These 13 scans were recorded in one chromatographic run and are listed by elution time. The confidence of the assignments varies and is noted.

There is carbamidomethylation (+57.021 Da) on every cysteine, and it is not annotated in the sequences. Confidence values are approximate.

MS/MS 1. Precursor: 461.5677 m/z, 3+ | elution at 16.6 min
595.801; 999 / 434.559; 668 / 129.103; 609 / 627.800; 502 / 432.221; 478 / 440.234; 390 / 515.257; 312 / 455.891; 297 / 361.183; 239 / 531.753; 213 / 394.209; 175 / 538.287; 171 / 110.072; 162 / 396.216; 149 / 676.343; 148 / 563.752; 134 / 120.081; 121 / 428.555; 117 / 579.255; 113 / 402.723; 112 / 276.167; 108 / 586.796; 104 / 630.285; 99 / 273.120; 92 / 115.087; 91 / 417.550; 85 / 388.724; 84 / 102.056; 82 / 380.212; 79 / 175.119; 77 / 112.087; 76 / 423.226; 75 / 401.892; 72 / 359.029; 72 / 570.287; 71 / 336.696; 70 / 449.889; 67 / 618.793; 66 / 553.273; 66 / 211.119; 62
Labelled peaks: 361.183 (y3 +ARD), 432.221 (y4 +A), 579.255 (y5 +M[Oxidation]), 563.752 (y9 2+), 627.800 (y10 2+ +K), 129.103 (b2 2+ +KK), 402.723 (b6 2+), 273.120 (y2-NH3), 515.257 (y5-CH4SO), 630.285 (y6-CH4SO), 531.753 (y9-CH4SO 2+), 595.801 (y10-CH4SO 2+), 618.793 (y10-H2O 2+), 336.696 (b5-NH3 2+), 394.209 (b6-NH3 2+), 440.234 (prec-CH4SO 3+), 455.891 (prec-NH3 3+), 102.056 (imm(E)), 112.087 (imm(R-NH3)), 120.081 (imm(F))
Rank 1: KKRFEDM[Oxidation]AARD
Certainty: 0.99
Mods: oxidation on M7

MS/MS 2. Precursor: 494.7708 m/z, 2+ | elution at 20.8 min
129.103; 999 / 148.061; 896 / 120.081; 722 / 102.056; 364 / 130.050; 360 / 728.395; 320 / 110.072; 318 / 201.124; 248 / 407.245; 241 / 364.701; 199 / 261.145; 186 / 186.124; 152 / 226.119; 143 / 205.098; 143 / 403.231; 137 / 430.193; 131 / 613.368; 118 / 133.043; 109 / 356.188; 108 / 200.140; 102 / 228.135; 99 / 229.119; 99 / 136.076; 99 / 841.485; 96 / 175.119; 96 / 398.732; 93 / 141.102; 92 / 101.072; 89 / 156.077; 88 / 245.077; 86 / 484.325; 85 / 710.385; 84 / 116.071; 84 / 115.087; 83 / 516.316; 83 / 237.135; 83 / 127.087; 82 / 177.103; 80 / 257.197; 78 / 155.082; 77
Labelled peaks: 148.061 (y1 +E), 261.145 (y2 +L), 257.197 (b2 +KK), 484.325 (b4 +NI), 613.368 (b5 +E), 728.395 (b6 +D), 364.701 (b6 2+), 841.485 (b7 +L), 130.050 (y1-H2O), 710.385 (b6-H2O), 356.188 (b6-NH3 2+), 102.056 (imm(E))
Rank 1: KKNIEDLE
Certainty: 0.90
Mods: none

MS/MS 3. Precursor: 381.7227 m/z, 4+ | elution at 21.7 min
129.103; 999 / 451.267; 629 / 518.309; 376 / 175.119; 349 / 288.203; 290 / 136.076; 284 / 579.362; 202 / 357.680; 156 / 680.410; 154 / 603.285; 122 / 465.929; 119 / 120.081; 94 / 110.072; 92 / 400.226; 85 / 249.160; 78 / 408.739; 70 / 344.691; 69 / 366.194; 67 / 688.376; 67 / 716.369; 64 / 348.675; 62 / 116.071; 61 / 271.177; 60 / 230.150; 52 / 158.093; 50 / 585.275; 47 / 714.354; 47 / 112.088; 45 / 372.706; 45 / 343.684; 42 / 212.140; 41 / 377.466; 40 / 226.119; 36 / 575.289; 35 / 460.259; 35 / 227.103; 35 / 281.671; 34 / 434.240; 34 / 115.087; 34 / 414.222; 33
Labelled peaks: no ion series assigned
Rank 1: not identified

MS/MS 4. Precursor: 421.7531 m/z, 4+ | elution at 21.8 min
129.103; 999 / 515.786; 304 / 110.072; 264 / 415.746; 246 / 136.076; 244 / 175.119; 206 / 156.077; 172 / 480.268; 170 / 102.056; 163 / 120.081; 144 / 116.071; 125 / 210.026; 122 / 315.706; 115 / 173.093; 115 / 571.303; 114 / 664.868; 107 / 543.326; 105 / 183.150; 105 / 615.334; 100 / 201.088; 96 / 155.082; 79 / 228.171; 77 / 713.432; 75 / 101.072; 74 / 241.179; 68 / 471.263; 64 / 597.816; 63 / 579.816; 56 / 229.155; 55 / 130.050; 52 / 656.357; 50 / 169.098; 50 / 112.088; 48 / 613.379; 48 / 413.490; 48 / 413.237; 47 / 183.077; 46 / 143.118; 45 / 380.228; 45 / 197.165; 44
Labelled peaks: no ion series assigned
Rank 1: no confident match

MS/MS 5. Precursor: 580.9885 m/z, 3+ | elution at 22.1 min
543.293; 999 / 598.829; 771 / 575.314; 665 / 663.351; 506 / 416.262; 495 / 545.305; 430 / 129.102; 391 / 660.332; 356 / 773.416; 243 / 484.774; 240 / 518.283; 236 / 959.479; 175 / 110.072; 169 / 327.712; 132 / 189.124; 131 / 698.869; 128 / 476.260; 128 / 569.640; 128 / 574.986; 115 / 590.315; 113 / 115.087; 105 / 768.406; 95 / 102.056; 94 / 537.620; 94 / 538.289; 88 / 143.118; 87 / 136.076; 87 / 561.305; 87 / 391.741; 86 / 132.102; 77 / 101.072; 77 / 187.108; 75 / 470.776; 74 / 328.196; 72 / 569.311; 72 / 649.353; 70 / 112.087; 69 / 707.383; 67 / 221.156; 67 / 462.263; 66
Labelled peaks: 132.102 (y1 +L), 189.124 (y2 +G), 416.262 (y4 +AR), 545.305 (y5 +E), 660.332 (y6 +D), 773.416 (y7 +L), 959.479 (y9 +GE), 538.289 (y15 3+), 221.156 (b3 2+ +KRR), 327.712 (b6 2+ +AAA), 391.741 (b7 2+ +Q), 484.774 (b9 2+ +GE), 598.829 (b11 2+ +LD), 663.351 (b12 2+ +E), 698.869 (b13 2+ +A), 328.196 (y3-NH3), 476.260 (b9-NH3 2+), 590.315 (b11-NH3 2+), 768.406 (b14-NH3 2+), 574.986 (prec-H2O 3+), 575.314 (prec-NH3 3+), 101.072 (imm(Q)), 102.056 (imm(E)), 112.087 (imm(R-NH3))
Rank 1: KRRAAAQGELDEARGL
Certainty: 0.99
Mods: none

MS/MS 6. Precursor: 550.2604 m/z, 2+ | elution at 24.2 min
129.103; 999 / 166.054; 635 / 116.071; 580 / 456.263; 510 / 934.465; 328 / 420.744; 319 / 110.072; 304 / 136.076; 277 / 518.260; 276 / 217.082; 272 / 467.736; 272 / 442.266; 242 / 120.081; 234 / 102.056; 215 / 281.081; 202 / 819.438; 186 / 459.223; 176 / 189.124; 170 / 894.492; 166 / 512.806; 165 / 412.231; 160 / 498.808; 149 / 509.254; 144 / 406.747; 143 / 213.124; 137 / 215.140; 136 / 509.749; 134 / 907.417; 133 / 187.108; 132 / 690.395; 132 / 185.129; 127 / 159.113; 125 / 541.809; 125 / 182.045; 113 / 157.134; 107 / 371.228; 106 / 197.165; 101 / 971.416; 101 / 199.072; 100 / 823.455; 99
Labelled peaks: 166.054 (y1 +M[Oxidation]), 281.081 (y2 +D), 971.416 (y7), 690.395 (b5), 819.438 (b6 +E), 934.465 (b7 +D), 467.736 (b7 2+), 217.082 (y2-CH4SO), 907.417 (y7-CH4SO), 459.223 (b7-NH3 2+), 518.260 (prec-CH4SO 2+), 102.056 (imm(E)), 136.076 (imm(Y))
Rank 1: KLRYEEDM[Oxidation]
Certainty: 0.98
Mods: oxidation on M8

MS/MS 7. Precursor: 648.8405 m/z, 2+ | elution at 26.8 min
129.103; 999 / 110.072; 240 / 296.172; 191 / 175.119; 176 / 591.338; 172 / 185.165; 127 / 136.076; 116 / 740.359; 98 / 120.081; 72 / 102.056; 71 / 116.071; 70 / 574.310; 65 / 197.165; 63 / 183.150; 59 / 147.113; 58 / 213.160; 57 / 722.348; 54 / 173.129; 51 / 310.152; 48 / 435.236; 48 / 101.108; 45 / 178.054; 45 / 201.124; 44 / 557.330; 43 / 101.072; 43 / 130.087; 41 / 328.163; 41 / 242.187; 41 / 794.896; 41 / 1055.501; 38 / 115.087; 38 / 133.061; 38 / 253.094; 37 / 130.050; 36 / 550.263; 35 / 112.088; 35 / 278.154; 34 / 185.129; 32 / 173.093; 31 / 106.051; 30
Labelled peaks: 328.163 (y3 +HTA), 740.359 (y7), 1055.501 (y10 +TVD), 242.187 (b2 +KI), 557.330 (b5 +TVD), 173.093 (y2-H2O), 310.152 (y3-H2O), 722.348 (y7-H2O), 101.108 (a1), 110.072 (imm(H))
Rank 1: KITVDPSIDHTA
Certainty: 0.70

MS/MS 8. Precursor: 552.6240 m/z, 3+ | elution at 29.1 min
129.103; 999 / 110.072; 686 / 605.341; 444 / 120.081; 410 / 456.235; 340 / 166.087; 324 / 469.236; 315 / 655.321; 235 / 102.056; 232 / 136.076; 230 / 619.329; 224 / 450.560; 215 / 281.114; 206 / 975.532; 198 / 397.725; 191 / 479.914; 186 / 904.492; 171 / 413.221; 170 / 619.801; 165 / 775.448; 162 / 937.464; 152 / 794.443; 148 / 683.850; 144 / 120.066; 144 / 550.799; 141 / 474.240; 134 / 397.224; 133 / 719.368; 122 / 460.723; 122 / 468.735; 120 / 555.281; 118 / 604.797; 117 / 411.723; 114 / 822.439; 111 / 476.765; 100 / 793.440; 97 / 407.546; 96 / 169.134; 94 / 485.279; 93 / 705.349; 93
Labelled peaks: 120.066 (y1 +T), 485.279 (b9 2+), 550.799 (b10 2+ +M), 619.329 (b11 2+ +H), 683.850 (b12 2+ +E), 719.368 (b13 2+ +A), 102.056 (y1-H2O), 655.321 (y12-H2O 2+), 705.349 (y13-NH3 2+), 476.765 (b9-NH3 2+), 110.072 (imm(H))
Rank 1: KTVDRVAQAMHEAVT
Certainty: 0.90
Mods: none

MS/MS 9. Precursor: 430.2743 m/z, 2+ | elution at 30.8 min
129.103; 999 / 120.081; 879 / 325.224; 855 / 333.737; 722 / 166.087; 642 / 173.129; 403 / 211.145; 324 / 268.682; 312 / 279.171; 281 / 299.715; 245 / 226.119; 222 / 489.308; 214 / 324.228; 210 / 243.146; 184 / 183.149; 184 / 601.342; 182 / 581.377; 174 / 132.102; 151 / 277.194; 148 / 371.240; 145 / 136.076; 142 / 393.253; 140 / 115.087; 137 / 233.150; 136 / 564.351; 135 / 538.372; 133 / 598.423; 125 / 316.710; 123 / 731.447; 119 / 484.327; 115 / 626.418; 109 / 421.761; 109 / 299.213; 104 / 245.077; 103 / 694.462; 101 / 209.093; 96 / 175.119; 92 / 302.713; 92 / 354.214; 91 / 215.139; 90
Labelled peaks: 166.087 (y1 +F), 279.171 (y2 +L), 489.308 (y4 +PL), 731.447 (y6 +NK), 243.146 (b2 +KN), 371.240 (b3 +K), 581.377 (b5 +PL), 694.462 (b6 +L), 226.119 (b2-NH3), 354.214 (b3-NH3), 564.351 (b5-NH3), 421.761 (prec-NH3 2+), 324.228 (internal PLL), 120.081 (imm(F))
Rank 1: KNKPLLF
Certainty: 0.90
Mods: none

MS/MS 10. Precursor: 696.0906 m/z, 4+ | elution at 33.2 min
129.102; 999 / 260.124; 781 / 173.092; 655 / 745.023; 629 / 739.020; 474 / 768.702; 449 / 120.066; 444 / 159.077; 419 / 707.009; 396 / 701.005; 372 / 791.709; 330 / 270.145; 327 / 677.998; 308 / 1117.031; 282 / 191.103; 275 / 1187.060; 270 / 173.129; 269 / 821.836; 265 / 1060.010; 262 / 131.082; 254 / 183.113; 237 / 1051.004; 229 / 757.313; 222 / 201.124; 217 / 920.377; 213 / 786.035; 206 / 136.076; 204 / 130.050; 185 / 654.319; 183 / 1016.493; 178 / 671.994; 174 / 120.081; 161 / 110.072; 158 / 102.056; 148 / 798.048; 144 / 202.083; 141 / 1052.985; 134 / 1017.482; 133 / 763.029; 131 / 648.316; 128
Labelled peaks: 120.066 (y1 +T), 191.103 (y2 +A), 654.319 (b18 3+), 1016.493 (b19 2+ +A), 677.998 (b19 3+), 1060.010 (b20 2+ +S), 707.009 (b20 3+), 1117.031 (b21 2+ +N), 745.023 (b21 3+), 768.702 (b22 3+ +A), 102.056 (y1-H2O), 173.092 (y2-H2O), 260.124 (y3-H2O), 183.113 (b2-NH3), 1051.004 (b20-H2O 2+), 1187.060 (b23-H2O 2+), 131.082 (internal AS-CO), 159.077 (internal AS), 173.129 (internal LS-CO), 201.124 (internal LS), 202.083 (internal SN)
Rank 1: KAAESERMEASDRIGELSASNASLSAT
Certainty: 0.90
Mods: none

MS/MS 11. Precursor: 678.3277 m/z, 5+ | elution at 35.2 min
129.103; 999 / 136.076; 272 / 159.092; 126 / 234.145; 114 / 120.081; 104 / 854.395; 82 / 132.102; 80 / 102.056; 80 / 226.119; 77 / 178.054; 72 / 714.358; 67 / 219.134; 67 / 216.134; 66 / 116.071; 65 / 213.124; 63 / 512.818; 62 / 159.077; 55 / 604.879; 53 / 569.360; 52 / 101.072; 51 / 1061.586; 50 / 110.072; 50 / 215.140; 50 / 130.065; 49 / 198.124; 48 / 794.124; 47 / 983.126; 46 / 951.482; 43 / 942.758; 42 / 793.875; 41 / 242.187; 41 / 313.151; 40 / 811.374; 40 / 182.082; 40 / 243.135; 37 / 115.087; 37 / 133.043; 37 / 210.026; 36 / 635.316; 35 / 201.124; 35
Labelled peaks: 234.145 (y2 +KS), 635.316 (y6), 811.374 (y21 3+), 854.395 (y22 3+ +E), 983.126 (y25 3+ +SWI), 216.134 (b2 +KS), 714.358 (b6), 201.124 (y4-NH3 2+), 198.124 (b2-H2O), 313.151 (internal SPQ), 101.072 (imm(Q)), 102.056 (imm(E)), 133.043 (imm(C(cam))), 136.076 (imm(Y)), 159.092 (imm(W))
Rank 1: KSPQSWIEMCTANSRRRDYAESVCGAIKS
Certainty: 0.90
Mods: only the fixed ones

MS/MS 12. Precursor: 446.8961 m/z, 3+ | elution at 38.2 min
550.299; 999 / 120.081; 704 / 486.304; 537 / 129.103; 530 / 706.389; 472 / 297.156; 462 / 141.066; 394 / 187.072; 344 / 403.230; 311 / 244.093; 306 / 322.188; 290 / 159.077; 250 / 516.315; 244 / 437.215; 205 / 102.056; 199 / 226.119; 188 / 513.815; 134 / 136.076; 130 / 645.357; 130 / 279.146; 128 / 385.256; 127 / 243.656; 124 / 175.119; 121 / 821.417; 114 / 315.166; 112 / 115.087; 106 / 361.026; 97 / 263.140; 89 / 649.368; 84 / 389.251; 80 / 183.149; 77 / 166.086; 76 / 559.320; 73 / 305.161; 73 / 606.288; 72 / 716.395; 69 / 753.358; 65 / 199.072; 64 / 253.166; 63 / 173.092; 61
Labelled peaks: 403.230 (y3 +RDL), 516.315 (y4 +I), 645.357 (y5 +E), 716.395 (y6 +A), 102.056 (imm(E)), 120.081 (imm(F))
Rank 1: KMFSEAEIRDL
Certainty: 0.90
Mods: none

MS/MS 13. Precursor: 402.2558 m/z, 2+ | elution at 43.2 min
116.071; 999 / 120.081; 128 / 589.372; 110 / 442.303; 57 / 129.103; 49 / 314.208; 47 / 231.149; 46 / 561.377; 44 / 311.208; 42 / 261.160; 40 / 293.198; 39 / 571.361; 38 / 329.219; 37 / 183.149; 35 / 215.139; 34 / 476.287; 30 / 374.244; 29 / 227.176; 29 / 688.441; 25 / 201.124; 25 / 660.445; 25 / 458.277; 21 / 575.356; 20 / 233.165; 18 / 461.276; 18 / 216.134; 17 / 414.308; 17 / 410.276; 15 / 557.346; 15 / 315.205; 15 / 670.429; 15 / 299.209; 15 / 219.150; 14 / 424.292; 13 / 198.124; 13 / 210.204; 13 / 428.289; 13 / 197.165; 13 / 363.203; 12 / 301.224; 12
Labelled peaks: 116.071 (y1 +P), 215.139 (y2 +V), 216.134 (b2 +KS), 329.219 (b3 +I), 442.303 (b4 +L), 589.372 (b5 +F), 688.441 (b6 +V), 198.124 (b2-H2O), 311.208 (b3-H2O), 424.292 (b4-H2O), 571.361 (b5-H2O), 670.429 (b6-H2O), 301.224 (a3), 414.308 (a4), 561.377 (a5), 660.445 (a6), 201.124 (internal SI), 227.176 (internal IL), 233.165 (internal LF-CO), 261.160 (internal LF), 314.208 (internal SIL), 374.244 (internal ILF), 461.276 (internal SILF), 120.081 (imm(F))
Rank 1: KSILFVP
Certainty: 0.80

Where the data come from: This sample is of Macrostomum lignano origin. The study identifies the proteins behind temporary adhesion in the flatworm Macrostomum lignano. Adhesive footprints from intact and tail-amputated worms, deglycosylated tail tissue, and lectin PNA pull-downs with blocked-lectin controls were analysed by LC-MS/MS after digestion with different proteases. Experimental condition: strain: DV1; material: tail tissue; extract: deglycosylated. The protein sample was treated with Lys-N for digestion. How were the spectra acquired? On Q Exactive, using HCD.